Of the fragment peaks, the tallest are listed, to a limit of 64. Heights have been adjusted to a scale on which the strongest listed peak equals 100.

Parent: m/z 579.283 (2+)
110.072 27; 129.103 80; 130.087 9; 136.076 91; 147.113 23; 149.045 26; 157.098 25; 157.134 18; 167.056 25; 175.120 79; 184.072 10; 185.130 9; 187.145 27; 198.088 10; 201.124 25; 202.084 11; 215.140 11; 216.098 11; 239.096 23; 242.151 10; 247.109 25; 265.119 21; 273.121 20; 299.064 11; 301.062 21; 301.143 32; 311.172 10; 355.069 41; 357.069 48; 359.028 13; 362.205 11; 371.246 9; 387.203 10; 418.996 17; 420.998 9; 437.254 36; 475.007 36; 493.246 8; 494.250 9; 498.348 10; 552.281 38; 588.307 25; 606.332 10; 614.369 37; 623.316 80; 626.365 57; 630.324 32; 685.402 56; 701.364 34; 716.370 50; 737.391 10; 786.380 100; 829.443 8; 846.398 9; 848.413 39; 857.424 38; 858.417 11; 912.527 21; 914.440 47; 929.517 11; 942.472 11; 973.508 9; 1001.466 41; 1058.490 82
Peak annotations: {"y6": 786.380, "Imm-Y": 136.076, "y10": 1058.490, "a2": 129.103, "y5": 623.316, "y1": 175.120, "y8": 914.440, "y9": 1001.466, "y4": 552.281, "y7": 857.424, "y3": 437.254, "b2": 157.098, "GSGA internal": 273.121, "GSG internal": 202.084, "SGA internal": 216.098, "SGA-H2O internal": 198.088, "GSG-H2O internal": 184.072}
What it could be:
1. VGSGAYADVYR, 0.99
PTMs: none
Formula: C51H76N14O17
Precursor neutral mass: 1156.551 Da
Stretches of unproven order: V9-Y10
Further peaks fit a co-eluting peptide: ALGSIGAGTTPGR, charge 2, m/z 579.32; its peaks: b2 185.130, b3 242.151, y8 716.370, b10 829.443, y11 973.508

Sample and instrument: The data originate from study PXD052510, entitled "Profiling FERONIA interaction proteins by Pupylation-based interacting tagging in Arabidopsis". Organism of origin: Arabidopsis thaliana. Anti-FLAG immunoprecipitation of pupylated proteins, SDS-PAGE, in-gel trypsin digestion, C18 tip cleanup; Easy-nLC 1200 C18 42-min gradient, Orbitrap Fusion Lumos DDA, label-free quantification in Proteome Discoverer 2.2. The sample: strain: Col-0; extract: anti-FLAG immunoprecipitation of pupylated proteins. Proteins were subjected to digestion with trypsin. Fragmentation: HCD; instrument: Orbitrap Fusion Lumos.